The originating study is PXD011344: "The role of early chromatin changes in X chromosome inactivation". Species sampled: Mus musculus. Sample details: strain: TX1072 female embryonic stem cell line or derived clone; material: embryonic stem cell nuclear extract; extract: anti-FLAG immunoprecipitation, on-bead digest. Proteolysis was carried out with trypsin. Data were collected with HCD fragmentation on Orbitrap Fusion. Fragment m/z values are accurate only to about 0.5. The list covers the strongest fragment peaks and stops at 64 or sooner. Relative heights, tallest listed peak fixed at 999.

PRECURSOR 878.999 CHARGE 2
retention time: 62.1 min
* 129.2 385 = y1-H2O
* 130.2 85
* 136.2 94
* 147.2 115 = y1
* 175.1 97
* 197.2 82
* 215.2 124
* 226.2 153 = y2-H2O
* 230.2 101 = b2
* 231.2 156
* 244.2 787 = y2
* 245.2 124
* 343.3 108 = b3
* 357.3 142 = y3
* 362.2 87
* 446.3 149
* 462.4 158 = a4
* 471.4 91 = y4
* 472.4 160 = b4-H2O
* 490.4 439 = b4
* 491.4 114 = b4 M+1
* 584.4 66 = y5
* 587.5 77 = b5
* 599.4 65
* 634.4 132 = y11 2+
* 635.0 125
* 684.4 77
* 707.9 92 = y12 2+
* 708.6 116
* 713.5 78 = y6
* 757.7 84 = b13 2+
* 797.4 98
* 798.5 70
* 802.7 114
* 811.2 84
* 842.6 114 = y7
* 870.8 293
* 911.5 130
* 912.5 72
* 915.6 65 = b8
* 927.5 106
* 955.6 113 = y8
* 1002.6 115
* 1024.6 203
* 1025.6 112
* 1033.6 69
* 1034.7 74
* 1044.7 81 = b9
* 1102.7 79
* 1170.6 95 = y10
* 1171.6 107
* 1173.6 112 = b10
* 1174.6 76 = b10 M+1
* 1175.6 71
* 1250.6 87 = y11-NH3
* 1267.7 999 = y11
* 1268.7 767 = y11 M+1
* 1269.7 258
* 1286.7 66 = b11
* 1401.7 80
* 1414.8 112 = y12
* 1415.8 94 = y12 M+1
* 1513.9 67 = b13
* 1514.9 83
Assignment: KTLFPSQIEELNLPK
Est. probability: 99%
PTMs: none; Calculated monoisotopic mass: 1755.9771 Da; Explained intensity: 63%; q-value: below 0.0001; Protein match: Serine protease inhibitor A3K (Serpina3k, P07759); Precursor neutral mass: 1755.983 Da